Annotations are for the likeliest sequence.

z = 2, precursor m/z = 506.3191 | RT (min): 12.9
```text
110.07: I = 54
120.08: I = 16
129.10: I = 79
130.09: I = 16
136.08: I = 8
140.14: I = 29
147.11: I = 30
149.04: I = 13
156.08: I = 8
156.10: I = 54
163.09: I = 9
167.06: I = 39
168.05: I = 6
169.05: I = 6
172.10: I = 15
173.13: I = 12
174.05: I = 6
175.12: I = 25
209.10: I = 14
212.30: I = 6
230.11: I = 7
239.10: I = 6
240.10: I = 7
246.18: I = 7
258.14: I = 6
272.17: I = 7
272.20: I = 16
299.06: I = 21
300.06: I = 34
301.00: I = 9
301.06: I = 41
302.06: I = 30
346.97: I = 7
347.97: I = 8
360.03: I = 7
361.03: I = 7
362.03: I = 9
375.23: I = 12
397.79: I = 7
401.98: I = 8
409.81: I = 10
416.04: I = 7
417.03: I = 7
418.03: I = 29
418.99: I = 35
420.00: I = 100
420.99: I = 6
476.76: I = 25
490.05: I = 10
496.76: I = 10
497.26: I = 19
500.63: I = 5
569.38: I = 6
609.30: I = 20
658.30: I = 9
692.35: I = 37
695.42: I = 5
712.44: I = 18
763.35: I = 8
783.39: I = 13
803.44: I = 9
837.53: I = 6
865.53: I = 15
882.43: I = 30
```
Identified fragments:
147.11 y1
712.44 y6
569.38 b4
865.53 b7
129.10 y1-18
130.09 y1-17
258.14 y2-17
695.42 y6-17
173.13 a1
272.20 a2
837.53 a7
Rank 1: K[+72.0211]VLRPAQK (weak)

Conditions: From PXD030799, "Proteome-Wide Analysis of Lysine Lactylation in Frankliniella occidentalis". In terms of species, the sample is from Frankliniella sp. BIOUG14947-G11. Sample details: material: whole insect; extract: anti-lactyllysine immunoaffinity enrichment. Enzyme used for proteolysis: trypsin. Data were collected with HCD fragmentation on Q Exactive HF.